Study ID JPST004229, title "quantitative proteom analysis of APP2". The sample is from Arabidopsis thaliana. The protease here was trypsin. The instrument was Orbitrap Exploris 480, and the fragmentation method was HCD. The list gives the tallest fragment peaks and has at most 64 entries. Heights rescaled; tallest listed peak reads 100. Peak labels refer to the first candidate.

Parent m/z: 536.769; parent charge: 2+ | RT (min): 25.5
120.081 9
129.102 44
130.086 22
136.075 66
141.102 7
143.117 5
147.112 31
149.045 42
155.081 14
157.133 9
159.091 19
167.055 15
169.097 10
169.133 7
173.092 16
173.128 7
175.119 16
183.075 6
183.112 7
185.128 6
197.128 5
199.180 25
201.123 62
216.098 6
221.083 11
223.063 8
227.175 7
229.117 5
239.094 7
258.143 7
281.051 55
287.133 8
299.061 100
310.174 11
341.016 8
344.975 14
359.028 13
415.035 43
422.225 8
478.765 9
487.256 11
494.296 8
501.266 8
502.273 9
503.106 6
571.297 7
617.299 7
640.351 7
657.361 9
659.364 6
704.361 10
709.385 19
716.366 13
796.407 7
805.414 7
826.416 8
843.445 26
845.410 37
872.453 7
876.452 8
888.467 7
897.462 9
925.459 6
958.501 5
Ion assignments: 147.112 -> y1; 310.174 -> y2; 494.296 -> y4; 709.385 -> y6; 872.453 -> y7; 129.102 -> y1-H2O; 130.086 -> y1-NH3; 183.075 -> b2-H2O; 173.092 -> a2; 136.075 -> immonium Y
First choice: EAYSQALYK [very strong, 99%]
PTMs: none; Elemental formula: C49H73N11O16; Calculated mass: 1071.5237 Da; Share of listed intensity explained: 23%; Bonds covered: 5 of 8; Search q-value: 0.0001; Residues the ladder does not order: E1-A2, S4-Q5, A6-L7
Probable second peptide in the scan: DLWRPQEK (2+, m/z 536.28): 229.117 -> b2; 501.266 -> y4; 571.297 -> b4; 796.407 -> b6; 843.445 -> y6